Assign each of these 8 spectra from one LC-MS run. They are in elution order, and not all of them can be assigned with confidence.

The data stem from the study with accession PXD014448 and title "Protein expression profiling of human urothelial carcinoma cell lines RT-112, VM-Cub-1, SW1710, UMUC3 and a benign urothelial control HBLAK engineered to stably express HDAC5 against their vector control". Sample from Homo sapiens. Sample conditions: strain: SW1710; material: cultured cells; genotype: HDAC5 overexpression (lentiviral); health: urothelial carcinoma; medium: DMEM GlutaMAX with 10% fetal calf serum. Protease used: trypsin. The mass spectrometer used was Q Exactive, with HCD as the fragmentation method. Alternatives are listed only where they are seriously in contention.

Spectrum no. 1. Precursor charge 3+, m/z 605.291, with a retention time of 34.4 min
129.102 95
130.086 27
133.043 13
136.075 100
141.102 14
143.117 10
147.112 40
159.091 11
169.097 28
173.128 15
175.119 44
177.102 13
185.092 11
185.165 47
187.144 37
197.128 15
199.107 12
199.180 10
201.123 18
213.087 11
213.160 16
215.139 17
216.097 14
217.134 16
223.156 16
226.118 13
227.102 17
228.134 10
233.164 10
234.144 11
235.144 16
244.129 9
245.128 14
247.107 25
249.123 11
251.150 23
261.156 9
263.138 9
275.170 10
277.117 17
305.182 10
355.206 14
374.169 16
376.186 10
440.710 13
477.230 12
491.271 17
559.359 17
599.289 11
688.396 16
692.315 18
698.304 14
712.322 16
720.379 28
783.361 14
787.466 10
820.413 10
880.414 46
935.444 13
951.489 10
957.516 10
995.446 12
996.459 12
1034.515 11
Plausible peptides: {"(+57.02)-SPFEVYVDKSQGDASK": 0.55, "SPFE(+57.02)VYVDKSQGDASK": 0.05}
The doubt is over which residue is modified.
Observed mass: 1812.851 Da
Fragment annotation under the best match:
mz,ion
129.102,y1-18
130.086,y1-17
136.075,Imm-Y
147.112,y1
234.144,y2
305.182,y3
374.169,internal PFE
376.186,internal FEV
477.230,y5
599.289,y11^2
692.315,y7
820.413,y8
935.444,y9
1034.515,y10

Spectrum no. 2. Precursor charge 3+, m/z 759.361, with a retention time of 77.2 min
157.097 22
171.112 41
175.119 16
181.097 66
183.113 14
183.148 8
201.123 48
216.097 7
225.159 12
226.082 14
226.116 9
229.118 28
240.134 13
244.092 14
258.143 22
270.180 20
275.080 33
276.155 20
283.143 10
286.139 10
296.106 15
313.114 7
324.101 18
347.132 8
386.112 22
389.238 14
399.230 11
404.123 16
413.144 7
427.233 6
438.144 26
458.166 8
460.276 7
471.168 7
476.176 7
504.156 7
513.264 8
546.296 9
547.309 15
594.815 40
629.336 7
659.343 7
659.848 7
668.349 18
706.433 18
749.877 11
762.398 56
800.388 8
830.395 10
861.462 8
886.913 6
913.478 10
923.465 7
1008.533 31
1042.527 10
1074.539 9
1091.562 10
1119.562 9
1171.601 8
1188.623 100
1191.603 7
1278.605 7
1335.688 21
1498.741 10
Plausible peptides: unknown
Observed mass: 2275.061 Da

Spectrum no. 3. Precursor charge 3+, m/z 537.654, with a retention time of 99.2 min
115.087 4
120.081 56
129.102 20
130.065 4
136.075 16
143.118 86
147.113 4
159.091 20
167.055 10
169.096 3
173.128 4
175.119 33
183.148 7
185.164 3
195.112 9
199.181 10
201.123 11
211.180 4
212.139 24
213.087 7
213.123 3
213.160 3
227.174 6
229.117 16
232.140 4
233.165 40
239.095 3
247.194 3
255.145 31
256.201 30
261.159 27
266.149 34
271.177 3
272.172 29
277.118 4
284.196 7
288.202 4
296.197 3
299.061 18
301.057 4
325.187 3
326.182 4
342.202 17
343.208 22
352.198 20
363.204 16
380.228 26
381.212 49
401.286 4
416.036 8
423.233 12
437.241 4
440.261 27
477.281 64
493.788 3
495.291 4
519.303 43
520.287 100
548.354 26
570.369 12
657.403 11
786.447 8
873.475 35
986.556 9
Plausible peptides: {"(+57.02)-IILDLISESPIKGR": 0.60}
Observed mass: 1609.940 Da
Fragment annotation:
mz,ion
143.118,a1
175.119,y1
232.140,y2
256.201,a2
284.196,b2
342.202,internal ILD
343.208,y3-17
437.241,y8^2
493.788,y9^2
570.369,y5
657.403,y6
786.447,y7
873.475,y8
986.556,y9

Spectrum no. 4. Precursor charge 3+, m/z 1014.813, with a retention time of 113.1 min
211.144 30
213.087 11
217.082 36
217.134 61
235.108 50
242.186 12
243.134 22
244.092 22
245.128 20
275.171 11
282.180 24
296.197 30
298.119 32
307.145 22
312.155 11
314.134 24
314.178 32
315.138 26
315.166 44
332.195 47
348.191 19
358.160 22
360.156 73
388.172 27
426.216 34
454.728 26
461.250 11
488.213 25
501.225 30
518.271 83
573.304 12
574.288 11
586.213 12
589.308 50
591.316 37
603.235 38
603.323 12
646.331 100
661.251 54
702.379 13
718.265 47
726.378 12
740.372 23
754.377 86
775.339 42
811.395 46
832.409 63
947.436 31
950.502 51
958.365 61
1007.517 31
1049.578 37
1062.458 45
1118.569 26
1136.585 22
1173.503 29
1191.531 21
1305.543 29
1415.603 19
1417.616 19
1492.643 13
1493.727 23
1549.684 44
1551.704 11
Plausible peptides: unidentified
Observed mass: 3041.417 Da

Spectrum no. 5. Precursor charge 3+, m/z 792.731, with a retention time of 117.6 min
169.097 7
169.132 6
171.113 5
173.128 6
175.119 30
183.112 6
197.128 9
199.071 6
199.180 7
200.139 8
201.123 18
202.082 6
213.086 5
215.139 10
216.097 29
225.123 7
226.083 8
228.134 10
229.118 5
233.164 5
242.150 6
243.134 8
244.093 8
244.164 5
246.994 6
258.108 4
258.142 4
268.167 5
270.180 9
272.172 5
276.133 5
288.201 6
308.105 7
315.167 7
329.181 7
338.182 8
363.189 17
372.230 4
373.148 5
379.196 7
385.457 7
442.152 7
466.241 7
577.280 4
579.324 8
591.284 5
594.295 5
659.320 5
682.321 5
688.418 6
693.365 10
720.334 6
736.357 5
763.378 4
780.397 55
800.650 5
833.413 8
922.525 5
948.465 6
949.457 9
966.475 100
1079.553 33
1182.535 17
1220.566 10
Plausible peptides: {"LGVFC(+57.02)FSQENIIWSNLQYR picked at isotope +2": 0.98}
Monoisotopic mass: 2373.1576 Da
Protein match: Thrombospondin-3 (THBS3, P49746)
Location: 917-935
Taxon: Homo sapiens
Observed mass: 2375.171 Da (M+2 peak)
Fragment annotation:
mz,ion
171.113,b2
175.119,y1
200.139,internal NI-28
202.082,internal SN
216.097,internal SQ
226.083,internal EN-18
228.134,internal NI
242.150,internal LQ
244.093,internal EN
258.108,internal QE
270.180,b3
308.105,internal FC(+57.02)
315.167,internal SNL
338.182,y2
466.241,y3
577.280,b5
579.324,y4
693.365,y5
763.378,y6-17
780.397,y6
948.465,y7-18
949.457,y7-17
966.475,y7
1079.553,y8
1182.535,b10

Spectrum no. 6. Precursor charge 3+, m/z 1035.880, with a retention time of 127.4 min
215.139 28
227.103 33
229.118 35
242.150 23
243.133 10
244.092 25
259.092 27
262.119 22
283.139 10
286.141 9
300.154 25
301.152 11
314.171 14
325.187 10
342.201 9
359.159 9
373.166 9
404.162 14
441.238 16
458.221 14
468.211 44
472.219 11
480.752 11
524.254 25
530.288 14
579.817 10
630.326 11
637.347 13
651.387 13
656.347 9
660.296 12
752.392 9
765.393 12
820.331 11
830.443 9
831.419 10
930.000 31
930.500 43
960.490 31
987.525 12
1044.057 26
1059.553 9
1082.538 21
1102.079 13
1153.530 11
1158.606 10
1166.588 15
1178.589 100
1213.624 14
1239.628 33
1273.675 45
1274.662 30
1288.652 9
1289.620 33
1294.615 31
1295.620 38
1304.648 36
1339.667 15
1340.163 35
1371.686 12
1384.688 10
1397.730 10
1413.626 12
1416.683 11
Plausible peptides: {"VATGRYGPSLGASGAIMTVLAAVC(+57.02)TKIPEGR picked at isotope +2": 0.35}
Observed mass: 3104.618 Da (M+2 peak)
Fragment annotation:
mz,ion
480.752,y8^2
530.288,b11^2
630.326,b6-18
960.490,y8
987.525,b21^2
1059.553,b11
1274.662,b14

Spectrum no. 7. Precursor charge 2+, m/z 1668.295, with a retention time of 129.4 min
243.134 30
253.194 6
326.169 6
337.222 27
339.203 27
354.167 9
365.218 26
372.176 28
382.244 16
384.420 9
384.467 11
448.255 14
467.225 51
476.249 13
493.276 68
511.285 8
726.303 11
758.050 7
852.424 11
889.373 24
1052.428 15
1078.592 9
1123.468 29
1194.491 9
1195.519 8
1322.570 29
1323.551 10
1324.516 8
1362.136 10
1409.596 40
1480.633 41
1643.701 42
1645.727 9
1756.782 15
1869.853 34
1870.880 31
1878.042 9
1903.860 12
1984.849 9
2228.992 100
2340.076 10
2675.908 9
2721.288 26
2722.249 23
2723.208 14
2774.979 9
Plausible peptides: {"ELELEPGPLQPFDLLYASGAAAYYSGDYER picked at isotope +1": 0.98}
Monoisotopic mass: 3333.5718 Da
Protein match: Prolyl 3-hydroxylase 2 (P3H2, Q8IVL5)
Location: 33-62
Taxon: Homo sapiens
Observed mass: 3334.575 Da (M+1 peak)
Fragment annotation:
mz,ion
243.134,b2
339.203,internal PLQ
354.167,b3-18
365.218,internal PGPL
372.176,b3
467.225,y3
493.276,internal PGPLQ
726.303,y6
889.373,y7
1052.428,y8
1123.468,y9
1194.491,y10
1322.570,y12
1409.596,y13
1480.633,y14
1643.701,y15
1756.782,y16
1869.853,y17
2228.992,y20
2340.076,y21-17
2721.288,y25

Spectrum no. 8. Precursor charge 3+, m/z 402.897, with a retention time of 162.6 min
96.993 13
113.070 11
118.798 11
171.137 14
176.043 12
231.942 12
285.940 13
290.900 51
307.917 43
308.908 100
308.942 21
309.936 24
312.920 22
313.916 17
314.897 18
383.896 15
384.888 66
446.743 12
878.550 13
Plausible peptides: {"SILFSNRAAAR picked at isotope +1": 0.55}
Observed mass: 1205.669 Da (M+1 peak)
Fragment annotation:
mz,ion
446.743,y8^2